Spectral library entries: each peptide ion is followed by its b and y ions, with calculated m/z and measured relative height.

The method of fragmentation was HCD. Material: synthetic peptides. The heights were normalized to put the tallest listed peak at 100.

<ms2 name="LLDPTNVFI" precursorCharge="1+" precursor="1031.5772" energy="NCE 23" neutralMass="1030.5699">
<masses>654.346 690.382 753.414 805.409 900.483</masses>
<heights>13 36 100 12 30</heights>
<label>"b6" "y6" "b7" "y7" "b8"</label>
</ms2>

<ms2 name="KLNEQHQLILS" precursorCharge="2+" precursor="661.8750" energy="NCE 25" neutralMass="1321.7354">
<masses>106.050 110.071 219.134 242.186 332.218 439.728 445.302 485.272 496.270 552.812 573.361 609.354 613.330 710.420 750.389 878.448 991.532 1081.564 1104.616 1194.648</masses>
<heights>1 1 7 1 2 30 1 2 75 100 1 53 2 1 6 4 8 2 7 1</heights>
<label>"y1" "immonium H" "y2" "b2" "y3" "b7²⁺" "y4" "b4" "b8²⁺" "b9²⁺" "y5" "b10²⁺" "b5" "y6" "b6" "b7" "b8" "y9" "b9" "y10"</label>
</ms2>

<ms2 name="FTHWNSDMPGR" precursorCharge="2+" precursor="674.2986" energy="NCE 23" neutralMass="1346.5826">
<masses>329.193 386.182 460.234 550.241 572.262 600.764 662.293 776.336 888.363 962.415 1019.404</masses>
<heights>10 17 24 100 8 17 6 19 19 27 6</heights>
<label>"y3" "b3" "y4" "y9²⁺" "b4" "y10²⁺" "y6" "y7" "b7" "y8" "b8"</label>
</ms2>

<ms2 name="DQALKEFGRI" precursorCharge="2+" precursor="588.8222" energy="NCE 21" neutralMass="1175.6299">
<masses>132.102 244.093 288.203 315.130 345.224 428.214 431.761 467.279 492.293 523.275 531.309 556.309 621.336 685.352 749.430 832.420 862.515 933.552</masses>
<heights>2 19 2 35 5 18 4 25 13 27 100 3 31 8 27 2 11 10</heights>
<label>"y1" "b2" "y2" "b3" "y3" "b4" "y7²⁺" "y8²⁺" "y4" "b9²⁺" "y9²⁺" "b5" "y5" "b6" "y6" "b7" "y7" "y8"</label>
</ms2>

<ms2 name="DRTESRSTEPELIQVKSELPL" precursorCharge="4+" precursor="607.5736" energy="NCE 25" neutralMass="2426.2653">
<masses>132.102 229.155 342.239 457.271 505.586 531.744 644.792 686.408 696.019 701.334 719.386 733.713 757.876 771.420 785.477 821.905 871.439 913.535 935.487</masses>
<heights>8 100 2 1 1 7 20 8 25 47 2 74 33 4 7 25 42 7 3</heights>
<label>"y1" "y2" "y3" "y8²⁺" "b13³⁺" "b9²⁺" "b11²⁺" "y6" "b18³⁺" "b12²⁺" "y19³⁺" "b19³⁺" "b13²⁺" "y20³⁺" "y7" "b14²⁺" "b15²⁺" "y8" "b16²⁺"</label>
</ms2>

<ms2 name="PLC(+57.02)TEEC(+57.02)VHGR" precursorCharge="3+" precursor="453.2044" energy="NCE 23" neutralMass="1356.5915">
<masses>175.119 185.103 211.144 232.140 234.638 314.653 369.199 371.175 379.174 443.695 468.268 472.222 494.219 563.736 574.235 601.265 628.298 630.777 730.308 757.341 886.384 890.338 987.431</masses>
<heights>1 4 20 8 2 5 20 7 4 5 7 2 20 2 100 3 5 32 4 2 2 3 2</heights>
<label>"y1" "y3²⁺" "b2" "y2" "y4²⁺" "y5²⁺" "y3" "b3" "y6²⁺" "y7²⁺" "y4" "b4" "y8²⁺" "b9²⁺" "y9²⁺" "b5" "y5" "y10²⁺" "b6" "y6" "y7" "b7" "y8"</label>
</ms2>

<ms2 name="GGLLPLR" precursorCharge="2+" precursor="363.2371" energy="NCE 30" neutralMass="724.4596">
<masses>115.050 175.119 228.134 249.674 288.203 385.256 498.340 611.424</masses>
<heights>2 16 34 5 3 100 35 4</heights>
<label>"b2" "y1" "b3" "y4²⁺" "y2" "y3" "y4" "y5"</label>
</ms2>

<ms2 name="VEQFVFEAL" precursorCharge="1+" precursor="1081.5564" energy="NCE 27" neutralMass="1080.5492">
<masses>203.139 229.118 332.182 357.177 479.250 504.245 578.318 603.314 725.387 750.382 853.445 879.425 950.462</masses>
<heights>3 13 4 75 6 100 5 52 3 22 3 18 14</heights>
<label>"y2" "b2" "y3" "b3" "y4" "b4" "y5" "b5" "y6" "b6" "y7" "b7" "b8"</label>
</ms2>

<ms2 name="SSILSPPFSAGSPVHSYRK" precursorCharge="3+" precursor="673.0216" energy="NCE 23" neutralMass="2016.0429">
<masses>147.113 175.071 288.155 401.239 488.271 594.810 716.870 765.397 808.913 865.455 921.997 1101.580</masses>
<heights>3 2 17 12 9 2 7 100 86 43 6 2</heights>
<label>"y1" "b2" "b3" "b4" "b5" "y11²⁺" "y13²⁺" "y14²⁺" "y15²⁺" "y16²⁺" "y17²⁺" "y10"</label>
</ms2>

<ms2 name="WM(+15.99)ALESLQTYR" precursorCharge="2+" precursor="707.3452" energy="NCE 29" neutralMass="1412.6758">
<masses>175.119 334.122 405.159 567.289 767.405 896.447 1009.531 1080.568 1227.604</masses>
<heights>32 28 17 7 30 43 28 100 17</heights>
<label>"y1" "b2" "b3" "y4" "y6" "y7" "y8" "y9" "y10"</label>
</ms2>